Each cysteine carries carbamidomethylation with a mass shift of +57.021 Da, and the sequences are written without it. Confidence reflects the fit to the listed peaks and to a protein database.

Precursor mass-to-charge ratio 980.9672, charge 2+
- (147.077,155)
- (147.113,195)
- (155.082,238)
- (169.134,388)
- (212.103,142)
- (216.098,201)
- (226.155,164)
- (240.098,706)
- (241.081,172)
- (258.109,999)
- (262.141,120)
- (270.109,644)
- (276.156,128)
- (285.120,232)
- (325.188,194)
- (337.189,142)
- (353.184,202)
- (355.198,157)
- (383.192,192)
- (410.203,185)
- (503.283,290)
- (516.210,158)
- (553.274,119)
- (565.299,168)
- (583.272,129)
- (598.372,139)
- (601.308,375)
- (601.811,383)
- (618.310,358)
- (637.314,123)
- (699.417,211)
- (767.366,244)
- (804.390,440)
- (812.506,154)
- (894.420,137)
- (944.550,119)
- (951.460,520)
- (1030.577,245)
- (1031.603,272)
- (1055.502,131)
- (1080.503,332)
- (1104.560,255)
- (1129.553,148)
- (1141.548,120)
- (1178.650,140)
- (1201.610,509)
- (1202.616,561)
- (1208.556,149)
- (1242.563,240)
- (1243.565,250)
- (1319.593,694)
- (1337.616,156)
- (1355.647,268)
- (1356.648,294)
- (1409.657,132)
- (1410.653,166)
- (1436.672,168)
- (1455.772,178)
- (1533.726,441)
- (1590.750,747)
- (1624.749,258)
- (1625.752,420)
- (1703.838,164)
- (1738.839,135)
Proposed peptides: {"EQLGPVT(fo)QEFWDNLEK": "tentative, 45%", "EQIGPVT(fo)QEFWDNLEK": "tentative, 45%"}
Peak labels (first sequence):
  147.113 y1
  155.082 internal GP
  240.098 b2-H2O
  241.081 b2-NH3
  258.109 b2
  276.156 y2
  353.184 b3-H2O
  383.192 internal GPVT(fo)
  410.203 b4-H2O
  503.283 y4
  583.272 internal PVT(fo)QE
  618.310 y5
  767.366 y12²⁺
  804.390 y6
  951.460 y7
  1080.503 y8
  1208.556 y9
  1319.593 y10-H2O
  1337.616 y10
  1436.672 y11
  1533.726 y12
  1590.750 y13
  1703.838 y14

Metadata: The sample derives from Ursus arctos arctos. Plasma proteomics of wild subadult Scandinavian brown bears sampled during hibernation (winter) and in the active state (summer). Paired winter and summer samples from the same bears allow identification of proteins linked to hibernation physiology. Conditions of this sample: material: blood plasma (EDTA); extract: 50K MWCO filter permeate. Digestion was done with trypsin. Acquired on Q Exactive HF with HCD.